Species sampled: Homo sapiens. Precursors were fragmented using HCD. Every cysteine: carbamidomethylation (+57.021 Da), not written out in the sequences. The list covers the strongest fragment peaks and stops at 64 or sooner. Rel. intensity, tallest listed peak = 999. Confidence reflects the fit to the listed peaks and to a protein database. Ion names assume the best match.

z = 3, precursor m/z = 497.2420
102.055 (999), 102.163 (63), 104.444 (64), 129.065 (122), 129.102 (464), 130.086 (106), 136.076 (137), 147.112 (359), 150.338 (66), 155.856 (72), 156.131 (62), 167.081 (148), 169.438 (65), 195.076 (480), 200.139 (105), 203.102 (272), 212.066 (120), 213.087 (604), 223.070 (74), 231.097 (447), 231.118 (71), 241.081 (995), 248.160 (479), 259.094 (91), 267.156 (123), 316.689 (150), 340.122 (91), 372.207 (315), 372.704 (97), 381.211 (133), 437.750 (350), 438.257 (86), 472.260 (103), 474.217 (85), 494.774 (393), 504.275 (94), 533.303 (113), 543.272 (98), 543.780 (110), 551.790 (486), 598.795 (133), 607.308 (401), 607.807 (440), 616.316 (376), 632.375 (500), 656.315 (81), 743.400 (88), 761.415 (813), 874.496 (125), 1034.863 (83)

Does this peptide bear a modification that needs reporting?
No, none to report.

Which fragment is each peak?
147.112 y1 +K | 248.160 y2 +T | 533.303 y4 +RE | 267.156 y4^2 | 632.375 y5 +V | 316.689 y5^2 | 761.415 y6 +E | 381.211 y6^2 | 874.496 y7 +L | 437.750 y7^2 | 494.774 y8^2 +N | 551.790 y9^2 +N | 616.316 y10^2 +E | 259.094 b2 +EE | 129.102 y1-18 | 130.086 y1-17 | 743.400 y6-18 | 372.207 y6-18^2 | 607.308 y10-18^2 | 607.807 y10-17^2 | 241.081 b2-18 | 102.055 a1 | 231.097 a2

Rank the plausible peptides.
EEENNLEVRETK (very strong)

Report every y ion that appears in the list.
y1, y2, y4, y5, y6, y7, y8, y9 and y10.